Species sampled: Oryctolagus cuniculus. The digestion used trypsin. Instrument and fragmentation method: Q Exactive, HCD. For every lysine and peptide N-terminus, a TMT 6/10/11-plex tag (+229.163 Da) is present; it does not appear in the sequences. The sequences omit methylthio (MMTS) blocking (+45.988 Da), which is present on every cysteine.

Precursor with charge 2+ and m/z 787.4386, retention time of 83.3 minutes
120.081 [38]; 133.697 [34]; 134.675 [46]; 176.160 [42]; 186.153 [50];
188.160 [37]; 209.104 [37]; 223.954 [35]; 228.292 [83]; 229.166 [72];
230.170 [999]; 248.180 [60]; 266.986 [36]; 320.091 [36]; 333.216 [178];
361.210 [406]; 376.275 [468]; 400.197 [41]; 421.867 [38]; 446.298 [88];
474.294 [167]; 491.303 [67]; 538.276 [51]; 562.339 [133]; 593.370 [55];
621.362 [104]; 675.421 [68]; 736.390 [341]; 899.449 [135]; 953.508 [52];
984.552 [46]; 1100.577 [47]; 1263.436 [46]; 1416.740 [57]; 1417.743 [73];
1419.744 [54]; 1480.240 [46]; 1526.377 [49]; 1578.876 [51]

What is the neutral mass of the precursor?
Neutral mass = 2 × (m/z − 1.00728) = 1572.863 Da.

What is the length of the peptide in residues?
Residue count: 9.

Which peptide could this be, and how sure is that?
MLFDYLADK [99%]

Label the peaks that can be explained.
y1 = 376.275; y2 = 491.303; y3 = 562.339; y4 = 675.421; y6 = 953.508; y7 = 1100.577; b1 = 361.210; b2 = 474.294; b3 = 621.362; b4 = 736.390; b5 = 899.449; a1 = 333.216; a2 = 446.298; a3 = 593.370; imm F = 120.081; intact tag = 230.170

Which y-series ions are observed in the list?
y1, y2, y3, y4, y6 and y7.

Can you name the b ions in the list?
b1, b2, b3, b4 and b5.

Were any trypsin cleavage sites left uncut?
Missed sites: 0.